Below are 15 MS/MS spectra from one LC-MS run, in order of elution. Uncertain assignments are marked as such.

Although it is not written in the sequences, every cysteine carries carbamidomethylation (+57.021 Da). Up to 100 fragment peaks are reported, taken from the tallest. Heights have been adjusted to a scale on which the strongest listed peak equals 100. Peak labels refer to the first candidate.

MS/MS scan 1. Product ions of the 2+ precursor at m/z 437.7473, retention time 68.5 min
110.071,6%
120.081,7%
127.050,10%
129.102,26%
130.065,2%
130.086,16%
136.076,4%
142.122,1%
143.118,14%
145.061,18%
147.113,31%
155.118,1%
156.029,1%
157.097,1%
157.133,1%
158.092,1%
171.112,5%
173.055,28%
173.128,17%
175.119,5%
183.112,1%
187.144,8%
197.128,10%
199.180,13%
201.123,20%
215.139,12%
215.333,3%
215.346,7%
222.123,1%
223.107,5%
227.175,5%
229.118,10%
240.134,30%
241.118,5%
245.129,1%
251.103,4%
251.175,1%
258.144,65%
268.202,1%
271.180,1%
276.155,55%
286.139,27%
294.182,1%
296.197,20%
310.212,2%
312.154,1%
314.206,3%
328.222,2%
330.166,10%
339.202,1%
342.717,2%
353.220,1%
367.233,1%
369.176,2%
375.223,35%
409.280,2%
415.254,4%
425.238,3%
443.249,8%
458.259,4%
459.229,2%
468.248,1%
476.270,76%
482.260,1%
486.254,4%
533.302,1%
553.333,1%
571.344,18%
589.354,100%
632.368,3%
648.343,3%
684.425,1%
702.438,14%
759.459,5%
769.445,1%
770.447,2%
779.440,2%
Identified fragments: 589.354 -> y5 | 476.270 -> y4 | 258.144 -> a3 | 276.155 -> y2 | 375.223 -> y3 | 147.113 -> y1 | 173.055 -> b2 | 286.139 -> b3 | 129.102 -> y1-H2O | 201.123 -> TV internal | 296.197 -> LTV-H2O internal | 145.061 -> a2 | 571.344 -> y5-H2O | 173.128 -> TV-CO internal | 130.086 -> y1-NH3 | 143.118 -> GL-CO internal | 702.438 -> y6 | 199.180 -> LL-CO internal | 215.139 -> LT internal | 197.128 -> LT-H2O internal | 330.166 -> TVE internal | 229.118 -> VE internal | 443.249 -> LTVE internal | 187.144 -> LT-CO internal | 227.175 -> LL internal | 759.459 -> y7 | 171.112 -> GL internal | 458.259 -> y4-H2O | 314.206 -> LTV internal | 310.212 -> LLT-H2O internal | 342.717 -> y6-H2O^2 | 328.222 -> LLT internal | 684.425 -> y6-H2O | 312.154 -> TVE-H2O internal | 183.112 -> TV-H2O internal | 482.260 -> b5-H2O
Shortlist:
#1 DGLLTVEK 0.99
Calculated monoisotopic mass: 873.4807 Da
Backbone bonds with an ion: 7 of 7
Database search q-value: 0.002

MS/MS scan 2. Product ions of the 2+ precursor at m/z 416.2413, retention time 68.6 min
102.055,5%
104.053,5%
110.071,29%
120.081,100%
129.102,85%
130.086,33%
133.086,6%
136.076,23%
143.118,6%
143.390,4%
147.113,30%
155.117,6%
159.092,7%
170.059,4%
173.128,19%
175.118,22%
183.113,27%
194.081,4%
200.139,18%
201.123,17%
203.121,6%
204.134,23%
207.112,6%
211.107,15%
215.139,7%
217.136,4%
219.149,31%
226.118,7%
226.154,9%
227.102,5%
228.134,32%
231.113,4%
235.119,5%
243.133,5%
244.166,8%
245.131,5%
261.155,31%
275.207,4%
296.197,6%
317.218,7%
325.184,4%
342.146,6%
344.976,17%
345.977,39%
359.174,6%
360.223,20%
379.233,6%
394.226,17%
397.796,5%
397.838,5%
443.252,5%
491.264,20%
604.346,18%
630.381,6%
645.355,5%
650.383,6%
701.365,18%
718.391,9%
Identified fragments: 129.102 -> y1-H2O | 130.086 -> y1-NH3 | 228.134 -> b2 | 261.155 -> y2 | 147.113 -> y1 | 360.223 -> y3 | 491.264 -> y4 | 604.346 -> y5 | 701.365 -> y6-NH3 | 200.139 -> a2 | 211.107 -> b2-NH3 | 718.391 -> y6 | 359.174 -> NLM internal | 104.053 -> immonium M
Shortlist:
#1 LNLMVNK 0.95
Calculated monoisotopic mass: 830.4684 Da
Backbone bonds with an ion: 6 of 6
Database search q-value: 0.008

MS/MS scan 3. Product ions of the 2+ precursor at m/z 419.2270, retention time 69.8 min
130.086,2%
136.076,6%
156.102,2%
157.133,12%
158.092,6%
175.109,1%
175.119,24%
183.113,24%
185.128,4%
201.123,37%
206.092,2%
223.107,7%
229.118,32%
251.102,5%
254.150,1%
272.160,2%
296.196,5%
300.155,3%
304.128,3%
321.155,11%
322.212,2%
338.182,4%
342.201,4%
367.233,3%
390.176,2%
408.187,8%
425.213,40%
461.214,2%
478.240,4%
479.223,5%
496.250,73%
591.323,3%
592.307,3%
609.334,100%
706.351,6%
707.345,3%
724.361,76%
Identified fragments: 609.334 -> y5 | 724.361 -> y6 | 496.250 -> y4 | 425.213 -> y3 | 201.123 -> a2 | 229.118 -> b2 | 175.119 -> y1 | 157.133 -> LA-CO internal | 321.155 -> y2-NH3 | 408.187 -> y3-NH3 | 223.107 -> SY-CO internal | 158.092 -> y1-NH3 | 706.351 -> y6-H2O | 136.076 -> immonium Y | 251.102 -> SY internal | 479.223 -> y4-NH3 | 338.182 -> y2 | 185.128 -> LA internal | 342.201 -> b3 | 478.240 -> y4-H2O | 592.307 -> y5-NH3 | 300.155 -> DLA internal | 591.323 -> y5-H2O | 272.160 -> LAS internal | 254.150 -> LAS-H2O internal
Shortlist:
#1 LDLASYR 0.95
Calculated monoisotopic mass: 836.4392 Da
Backbone bonds with an ion: 6 of 6
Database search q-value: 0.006

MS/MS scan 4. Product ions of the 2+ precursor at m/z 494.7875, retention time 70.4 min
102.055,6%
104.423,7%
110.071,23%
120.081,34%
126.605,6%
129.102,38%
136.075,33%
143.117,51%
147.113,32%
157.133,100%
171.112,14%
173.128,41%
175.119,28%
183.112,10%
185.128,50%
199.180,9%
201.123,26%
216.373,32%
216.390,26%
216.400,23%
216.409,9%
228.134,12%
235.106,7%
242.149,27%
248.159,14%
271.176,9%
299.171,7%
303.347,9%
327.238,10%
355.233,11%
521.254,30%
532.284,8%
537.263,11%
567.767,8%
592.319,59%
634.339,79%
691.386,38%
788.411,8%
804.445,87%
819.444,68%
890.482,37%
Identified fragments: 157.133 -> a2 | 804.445 -> y8 | 634.339 -> y6 | 185.128 -> b2 | 129.102 -> y1-H2O | 147.113 -> y1 | 521.254 -> y5 | 242.149 -> b3 | 248.159 -> y2 | 355.233 -> b4 | 327.238 -> a4 | 102.055 -> immonium E
Shortlist:
#1 ALGIIGSETK 0.90
Calculated monoisotopic mass: 987.5601 Da
Backbone bonds with an ion: 6 of 9
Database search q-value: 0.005

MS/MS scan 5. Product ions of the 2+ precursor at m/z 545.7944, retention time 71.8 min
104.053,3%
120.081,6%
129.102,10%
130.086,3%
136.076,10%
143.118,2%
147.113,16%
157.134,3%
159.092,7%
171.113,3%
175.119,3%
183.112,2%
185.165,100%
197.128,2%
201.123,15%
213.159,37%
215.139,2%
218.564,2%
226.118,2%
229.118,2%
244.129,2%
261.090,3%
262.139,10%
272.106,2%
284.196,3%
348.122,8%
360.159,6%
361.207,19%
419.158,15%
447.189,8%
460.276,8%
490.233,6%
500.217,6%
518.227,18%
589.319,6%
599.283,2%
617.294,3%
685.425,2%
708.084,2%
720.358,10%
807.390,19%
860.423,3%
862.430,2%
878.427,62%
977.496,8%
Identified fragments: 361.207 -> y3 | 807.390 -> y7 | 147.113 -> y1 | 262.139 -> y2 | 720.358 -> y6 | 129.102 -> y1-H2O | 460.276 -> y4 | 447.189 -> SMEV internal | 977.496 -> y9 | 348.122 -> SME internal | 589.319 -> y5 | 360.159 -> MEV internal | 130.086 -> y1-NH3 | 284.196 -> b3 | 104.053 -> immonium M | 244.129 -> y2-H2O
Shortlist:
#1 LLGSMEVVDK 0.95
Calculated monoisotopic mass: 1089.5740 Da
Backbone bonds with an ion: 8 of 9
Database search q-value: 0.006

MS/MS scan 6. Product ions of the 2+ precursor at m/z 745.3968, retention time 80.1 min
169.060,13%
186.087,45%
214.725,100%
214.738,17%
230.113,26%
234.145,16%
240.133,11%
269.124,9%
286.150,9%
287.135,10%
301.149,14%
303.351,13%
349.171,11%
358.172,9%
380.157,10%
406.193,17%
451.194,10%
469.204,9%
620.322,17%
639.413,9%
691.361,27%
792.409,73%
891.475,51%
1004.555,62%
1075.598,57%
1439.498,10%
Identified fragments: none made
Shortlist: none found

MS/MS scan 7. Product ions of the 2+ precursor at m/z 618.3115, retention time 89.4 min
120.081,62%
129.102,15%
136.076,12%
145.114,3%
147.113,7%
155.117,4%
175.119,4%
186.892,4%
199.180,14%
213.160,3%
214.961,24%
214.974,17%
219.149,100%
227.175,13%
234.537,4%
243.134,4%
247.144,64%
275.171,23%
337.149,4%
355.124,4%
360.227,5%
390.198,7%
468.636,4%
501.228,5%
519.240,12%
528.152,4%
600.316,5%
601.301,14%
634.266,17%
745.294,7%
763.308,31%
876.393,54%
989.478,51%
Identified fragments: 219.149 -> a2 | 247.144 -> b2 | 120.081 -> immonium F | 876.393 -> y8 | 989.478 -> y9 | 763.308 -> y7 | 275.171 -> y3 | 634.266 -> y6 | 129.102 -> y1-H2O | 199.180 -> IL-CO internal | 227.175 -> IL internal | 519.240 -> y5 | 390.198 -> y4 | 745.294 -> y7-H2O | 147.113 -> y1 | 360.227 -> b3 | 501.228 -> y5-H2O | 243.134 -> LE internal | 213.160 -> VI internal
Shortlist:
#1 FVILEDEDGAK 0.99
Calculated monoisotopic mass: 1234.6081 Da
Backbone bonds with an ion: 8 of 10
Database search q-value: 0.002

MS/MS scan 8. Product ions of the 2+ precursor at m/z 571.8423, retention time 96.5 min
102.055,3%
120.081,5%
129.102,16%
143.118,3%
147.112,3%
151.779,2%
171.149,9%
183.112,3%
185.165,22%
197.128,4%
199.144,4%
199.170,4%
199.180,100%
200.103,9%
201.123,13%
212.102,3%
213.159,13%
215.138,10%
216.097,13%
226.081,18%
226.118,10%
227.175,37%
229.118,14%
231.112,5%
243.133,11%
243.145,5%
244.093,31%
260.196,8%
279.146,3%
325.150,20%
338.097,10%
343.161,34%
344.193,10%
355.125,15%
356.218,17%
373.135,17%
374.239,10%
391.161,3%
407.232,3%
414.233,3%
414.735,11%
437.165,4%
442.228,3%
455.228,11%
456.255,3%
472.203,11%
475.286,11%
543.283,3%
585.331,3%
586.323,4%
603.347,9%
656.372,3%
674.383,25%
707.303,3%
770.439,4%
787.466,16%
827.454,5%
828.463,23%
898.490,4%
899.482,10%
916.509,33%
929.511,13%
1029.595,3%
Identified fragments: 199.180 -> a2 | 227.175 -> b2 | 916.509 -> y8 | 674.383 -> y6 | 356.218 -> b3 | 787.466 -> y7 | 216.097 -> TN internal | 475.286 -> y4 | 243.133 -> IE internal | 374.239 -> y3 | 899.482 -> y8-NH3 | 215.138 -> IE-CO internal | 344.193 -> TNK internal | 200.103 -> AQ internal | 603.347 -> y5 | 260.196 -> y2 | 243.145 -> NK internal | 770.439 -> y7-NH3 | 898.490 -> y8-H2O | 586.323 -> y5-NH3 | 1029.595 -> y9 | 102.055 -> immonium E | 414.233 -> IAQT internal | 442.228 -> EIAQ internal | 656.372 -> y6-H2O | 585.331 -> y5-H2O
Shortlist:
#1 LIEIAQTNKL 0.99
Calculated monoisotopic mass: 1141.6707 Da
Backbone bonds with an ion: 8 of 9
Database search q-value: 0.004

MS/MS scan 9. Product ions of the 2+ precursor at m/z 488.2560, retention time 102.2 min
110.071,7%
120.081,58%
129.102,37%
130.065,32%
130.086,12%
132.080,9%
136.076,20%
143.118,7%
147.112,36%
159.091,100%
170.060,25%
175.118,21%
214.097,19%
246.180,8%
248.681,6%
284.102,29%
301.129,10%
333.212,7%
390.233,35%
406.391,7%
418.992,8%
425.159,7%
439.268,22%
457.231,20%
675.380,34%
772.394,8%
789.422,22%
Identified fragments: none made
Shortlist: not identified

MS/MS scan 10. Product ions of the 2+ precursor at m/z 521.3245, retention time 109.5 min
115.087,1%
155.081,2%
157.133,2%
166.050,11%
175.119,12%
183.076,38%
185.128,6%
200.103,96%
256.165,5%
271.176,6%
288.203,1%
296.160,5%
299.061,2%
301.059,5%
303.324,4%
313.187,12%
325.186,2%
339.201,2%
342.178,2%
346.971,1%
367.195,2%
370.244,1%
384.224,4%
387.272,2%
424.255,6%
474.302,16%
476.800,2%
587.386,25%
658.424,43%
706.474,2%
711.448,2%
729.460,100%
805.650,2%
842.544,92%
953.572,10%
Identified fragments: 729.460 -> y8 | 200.103 -> b2 | 842.544 -> y9 | 658.424 -> y7 | 183.076 -> b2-NH3 | 474.302 -> y5 | 313.187 -> b3 | 953.572 -> y10-NH3 | 185.128 -> IA internal | 271.176 -> AAK internal | 256.165 -> ALA internal | 296.160 -> b3-NH3 | 384.224 -> b4 | 157.133 -> IA-CO internal | 367.195 -> b4-NH3
Shortlist:
#1 AQIALAAAKGK 0.80
#2 anything else 0.20

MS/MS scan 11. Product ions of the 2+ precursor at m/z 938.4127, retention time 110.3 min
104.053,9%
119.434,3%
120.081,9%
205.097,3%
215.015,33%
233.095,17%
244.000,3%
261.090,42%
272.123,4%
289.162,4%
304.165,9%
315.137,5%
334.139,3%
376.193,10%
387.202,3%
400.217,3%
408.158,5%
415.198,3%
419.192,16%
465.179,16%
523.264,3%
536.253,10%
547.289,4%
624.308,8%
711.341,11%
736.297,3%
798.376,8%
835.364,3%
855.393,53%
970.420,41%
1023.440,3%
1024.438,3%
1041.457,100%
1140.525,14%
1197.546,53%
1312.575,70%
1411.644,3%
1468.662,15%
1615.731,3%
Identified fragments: none made
Shortlist: unidentified

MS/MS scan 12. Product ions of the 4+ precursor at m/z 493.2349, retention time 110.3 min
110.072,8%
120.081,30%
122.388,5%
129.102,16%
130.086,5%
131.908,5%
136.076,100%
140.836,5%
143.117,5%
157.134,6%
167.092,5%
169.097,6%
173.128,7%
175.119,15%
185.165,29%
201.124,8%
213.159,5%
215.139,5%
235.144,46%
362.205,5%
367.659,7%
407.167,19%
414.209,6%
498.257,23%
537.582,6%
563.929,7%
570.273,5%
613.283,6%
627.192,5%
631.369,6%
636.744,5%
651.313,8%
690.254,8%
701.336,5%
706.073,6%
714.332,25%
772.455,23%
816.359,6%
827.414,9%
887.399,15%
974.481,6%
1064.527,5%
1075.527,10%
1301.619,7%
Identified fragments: none made
Shortlist: not identified

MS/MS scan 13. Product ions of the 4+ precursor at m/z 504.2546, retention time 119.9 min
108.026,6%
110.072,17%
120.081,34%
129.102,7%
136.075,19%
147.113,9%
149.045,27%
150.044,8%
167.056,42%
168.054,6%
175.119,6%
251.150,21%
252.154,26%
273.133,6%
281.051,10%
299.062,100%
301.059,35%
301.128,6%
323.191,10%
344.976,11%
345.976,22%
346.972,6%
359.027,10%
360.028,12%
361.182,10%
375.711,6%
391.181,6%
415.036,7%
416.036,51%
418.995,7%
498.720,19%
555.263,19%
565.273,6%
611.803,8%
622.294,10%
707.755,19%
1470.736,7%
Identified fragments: none made
Shortlist: unknown

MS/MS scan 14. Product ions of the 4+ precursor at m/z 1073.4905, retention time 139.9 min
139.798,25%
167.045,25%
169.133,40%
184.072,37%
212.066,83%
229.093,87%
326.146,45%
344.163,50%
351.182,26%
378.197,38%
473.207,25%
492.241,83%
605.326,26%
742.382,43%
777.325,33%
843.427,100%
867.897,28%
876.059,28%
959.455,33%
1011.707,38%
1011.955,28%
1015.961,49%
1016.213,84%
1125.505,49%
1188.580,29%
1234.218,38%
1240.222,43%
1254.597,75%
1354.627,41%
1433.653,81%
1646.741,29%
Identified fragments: none made
Shortlist: unassigned

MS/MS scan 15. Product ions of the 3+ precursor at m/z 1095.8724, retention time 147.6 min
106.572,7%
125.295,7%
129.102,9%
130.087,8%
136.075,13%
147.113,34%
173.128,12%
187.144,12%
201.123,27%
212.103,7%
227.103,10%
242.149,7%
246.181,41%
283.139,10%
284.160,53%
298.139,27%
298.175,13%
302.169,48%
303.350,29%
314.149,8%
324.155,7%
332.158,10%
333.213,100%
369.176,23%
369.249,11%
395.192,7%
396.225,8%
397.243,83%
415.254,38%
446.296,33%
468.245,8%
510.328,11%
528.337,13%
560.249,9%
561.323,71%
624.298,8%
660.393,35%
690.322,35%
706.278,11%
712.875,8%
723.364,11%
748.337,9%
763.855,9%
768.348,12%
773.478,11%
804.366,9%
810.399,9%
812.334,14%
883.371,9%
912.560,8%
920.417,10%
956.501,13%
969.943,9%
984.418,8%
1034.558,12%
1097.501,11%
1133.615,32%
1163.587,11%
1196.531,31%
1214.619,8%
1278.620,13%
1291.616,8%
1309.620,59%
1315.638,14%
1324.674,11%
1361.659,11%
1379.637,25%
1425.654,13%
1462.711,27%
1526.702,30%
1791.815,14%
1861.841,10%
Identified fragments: none made
Shortlist: no confident match

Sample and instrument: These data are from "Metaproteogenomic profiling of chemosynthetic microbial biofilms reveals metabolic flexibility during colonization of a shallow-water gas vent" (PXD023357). Enzyme: trypsin.